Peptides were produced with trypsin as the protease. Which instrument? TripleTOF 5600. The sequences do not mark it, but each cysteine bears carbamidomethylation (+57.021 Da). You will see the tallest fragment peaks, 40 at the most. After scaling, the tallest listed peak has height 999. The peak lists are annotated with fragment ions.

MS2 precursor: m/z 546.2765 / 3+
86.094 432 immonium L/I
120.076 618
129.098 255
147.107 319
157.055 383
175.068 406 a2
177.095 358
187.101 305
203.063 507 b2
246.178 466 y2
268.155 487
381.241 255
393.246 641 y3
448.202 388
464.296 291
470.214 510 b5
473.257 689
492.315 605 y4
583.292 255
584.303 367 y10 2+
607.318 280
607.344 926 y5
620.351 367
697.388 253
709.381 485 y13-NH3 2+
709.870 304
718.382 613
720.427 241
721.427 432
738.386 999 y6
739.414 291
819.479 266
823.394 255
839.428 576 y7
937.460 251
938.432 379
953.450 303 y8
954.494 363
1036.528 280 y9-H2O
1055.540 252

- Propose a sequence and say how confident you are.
  - SDPGLLTNTMDVFVK | almost certain, 99%

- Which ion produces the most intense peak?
  The identity of the m/z 738.386 peak is y6: the last 6 residues (MDVFVK), charge 1+.

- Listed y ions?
  y2, y3, y4, y5, y6, y7, y8 and y10.

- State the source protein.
  DNA-dependent protein kinase catalytic subunit (PRKDC, P78527), residues 3993 to 4007.

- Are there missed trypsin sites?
  Count: 0.